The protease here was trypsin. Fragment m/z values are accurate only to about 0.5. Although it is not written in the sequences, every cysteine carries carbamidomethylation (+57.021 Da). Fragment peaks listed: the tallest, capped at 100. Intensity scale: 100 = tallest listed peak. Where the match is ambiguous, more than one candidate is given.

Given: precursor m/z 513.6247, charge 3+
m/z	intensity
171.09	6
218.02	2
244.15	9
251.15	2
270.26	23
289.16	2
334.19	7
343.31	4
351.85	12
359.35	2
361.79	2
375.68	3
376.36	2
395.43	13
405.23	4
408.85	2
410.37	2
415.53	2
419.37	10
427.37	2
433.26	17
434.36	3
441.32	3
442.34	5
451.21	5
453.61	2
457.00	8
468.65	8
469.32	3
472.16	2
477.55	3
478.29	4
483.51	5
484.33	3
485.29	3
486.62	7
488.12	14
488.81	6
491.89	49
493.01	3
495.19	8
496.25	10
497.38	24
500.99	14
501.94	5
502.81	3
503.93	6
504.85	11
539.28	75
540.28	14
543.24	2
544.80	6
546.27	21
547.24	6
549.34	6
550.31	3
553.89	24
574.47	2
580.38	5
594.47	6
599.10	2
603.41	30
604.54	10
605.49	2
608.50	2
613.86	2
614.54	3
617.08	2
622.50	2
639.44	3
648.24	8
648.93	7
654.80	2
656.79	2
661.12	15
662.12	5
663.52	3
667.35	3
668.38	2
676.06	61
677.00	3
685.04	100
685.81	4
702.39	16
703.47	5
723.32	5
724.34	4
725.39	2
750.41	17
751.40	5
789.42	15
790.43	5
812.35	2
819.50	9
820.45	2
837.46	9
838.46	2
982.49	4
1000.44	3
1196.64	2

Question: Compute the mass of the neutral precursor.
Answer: Computed: 1537.852 Da. Method: (m/z − 1.00728) × 3.

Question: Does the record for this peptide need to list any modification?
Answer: No, none to report.

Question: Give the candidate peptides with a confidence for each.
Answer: GIYVIGFSYPVVPK, almost certain, 99%

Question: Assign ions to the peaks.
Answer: 171.09 b2 | 244.15 y2 | 270.26 y5^2 | 334.19 b3 | 343.31 y3 | 351.85 y6^2 | 375.68 b7^2 | 395.43 y7^2 | 419.37 b8^2 | 433.26 b4 | 434.36 b4 M+1 | 442.34 y4 | 468.65 y8^2 | 491.89 b9-H2O^2 | 497.38 y9^2 | 500.99 b9^2 | 539.28 y5 | 540.28 y5 M+1 | 546.27 b5 | 547.24 b5 M+1 | 549.34 b10^2 | 553.89 y10^2 | 603.41 y11^2 or b6 | 676.06 y12-H2O^2 | 685.04 y12^2 | 702.39 y6 | 703.47 y6 M+1 | 750.41 b7 | 751.40 b7 M+1 | 789.42 y7 | 790.43 y7 M+1 | 819.50 b8-H2O | 820.45 b8-H2O M+1 | 837.46 b8 | 838.46 b8 M+1 | 982.49 b9-H2O | 1000.44 b9 | 1196.64 b11

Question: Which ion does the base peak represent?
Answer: mz=685.04; ion=y12^2; description=the last 12 residues (YVIGFSYPVVPK), charge 2+

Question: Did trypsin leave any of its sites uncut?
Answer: Zero missed sites.